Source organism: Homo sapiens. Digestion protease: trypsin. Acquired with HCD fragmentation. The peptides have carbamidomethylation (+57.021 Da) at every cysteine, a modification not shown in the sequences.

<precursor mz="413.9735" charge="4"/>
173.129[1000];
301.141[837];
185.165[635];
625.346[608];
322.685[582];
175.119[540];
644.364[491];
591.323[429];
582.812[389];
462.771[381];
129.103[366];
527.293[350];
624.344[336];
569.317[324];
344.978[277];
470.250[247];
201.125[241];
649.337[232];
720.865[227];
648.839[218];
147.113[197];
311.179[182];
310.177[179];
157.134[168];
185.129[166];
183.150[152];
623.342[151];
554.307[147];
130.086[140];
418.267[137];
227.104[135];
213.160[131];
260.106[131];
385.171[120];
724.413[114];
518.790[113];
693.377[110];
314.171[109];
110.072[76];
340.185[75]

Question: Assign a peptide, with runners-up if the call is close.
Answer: LVGSDQETLRIHER 0.99

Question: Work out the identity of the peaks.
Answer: imm. H 110.072, y1 175.119, a2 185.165, b2 213.160, y7++ 462.771, y8++ 527.293, y4 554.307, y9-NH3++ 582.812, y9++ 591.323, y10++ 648.839, y10++ iso1 649.337, y5-NH3 693.377, y12++ 720.865

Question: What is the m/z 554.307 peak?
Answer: The peak at m/z 554.307 is y4: the last 4 residues (IHER), charge 1+.

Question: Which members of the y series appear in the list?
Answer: y1, y4, y7, y8, y9, y10 and y12.

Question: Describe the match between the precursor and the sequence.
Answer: Calculation gives m/z 413.9733, hence an error of +0.4 ppm.

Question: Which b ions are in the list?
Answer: b2.